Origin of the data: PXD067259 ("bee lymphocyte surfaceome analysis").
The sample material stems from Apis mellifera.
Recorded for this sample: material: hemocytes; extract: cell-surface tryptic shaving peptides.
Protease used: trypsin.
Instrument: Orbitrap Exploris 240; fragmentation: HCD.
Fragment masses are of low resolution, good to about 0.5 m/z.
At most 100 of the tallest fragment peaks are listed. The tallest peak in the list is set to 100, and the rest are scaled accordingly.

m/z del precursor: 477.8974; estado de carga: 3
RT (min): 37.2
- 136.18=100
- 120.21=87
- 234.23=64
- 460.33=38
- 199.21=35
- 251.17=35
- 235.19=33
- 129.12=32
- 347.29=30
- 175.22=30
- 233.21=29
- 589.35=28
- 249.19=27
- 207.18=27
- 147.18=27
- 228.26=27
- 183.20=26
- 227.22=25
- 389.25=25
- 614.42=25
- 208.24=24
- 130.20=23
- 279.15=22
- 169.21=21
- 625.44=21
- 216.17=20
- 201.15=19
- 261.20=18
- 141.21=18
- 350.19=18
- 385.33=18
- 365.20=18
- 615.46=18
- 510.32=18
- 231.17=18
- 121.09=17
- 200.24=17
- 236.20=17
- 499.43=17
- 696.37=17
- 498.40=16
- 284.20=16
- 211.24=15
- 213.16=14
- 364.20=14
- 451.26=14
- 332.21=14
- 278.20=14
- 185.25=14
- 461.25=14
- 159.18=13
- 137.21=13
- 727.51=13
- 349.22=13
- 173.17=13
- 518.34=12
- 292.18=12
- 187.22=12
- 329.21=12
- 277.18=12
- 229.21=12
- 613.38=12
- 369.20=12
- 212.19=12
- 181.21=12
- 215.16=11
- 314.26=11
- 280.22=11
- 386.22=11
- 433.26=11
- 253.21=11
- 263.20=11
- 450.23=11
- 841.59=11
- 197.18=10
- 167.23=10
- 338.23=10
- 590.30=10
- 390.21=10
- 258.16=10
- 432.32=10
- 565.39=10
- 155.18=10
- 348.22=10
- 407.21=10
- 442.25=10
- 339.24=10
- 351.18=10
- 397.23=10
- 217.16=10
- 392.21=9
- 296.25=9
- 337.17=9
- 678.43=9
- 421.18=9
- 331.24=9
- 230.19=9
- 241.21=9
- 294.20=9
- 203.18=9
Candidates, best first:
* APYQEFADYLSK [0.99]
Mods: none; Elemental formula: C67H94N14O21; Mass error: -1.0 ppm; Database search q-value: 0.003; From protein: Small ribosomal subunit protein uS5 (409326, A0A7M7R3A6); Protein positions: 255-266
Fragment annotation: immonium F at 120.21, y1-H2O at 129.12, immonium Y at 136.18, a2 at 141.21, y1 at 147.18, b2 at 169.21, y2-H2O at 216.17, y2 at 234.23, b3-H2O at 314.26, b3 at 332.21, y3 at 347.29, b4-H2O at 442.25, b4 at 460.33, b4+i at 461.25, y4 at 510.32, b5 at 589.35, b5+i at 590.30, y5 at 625.44, y6 at 696.37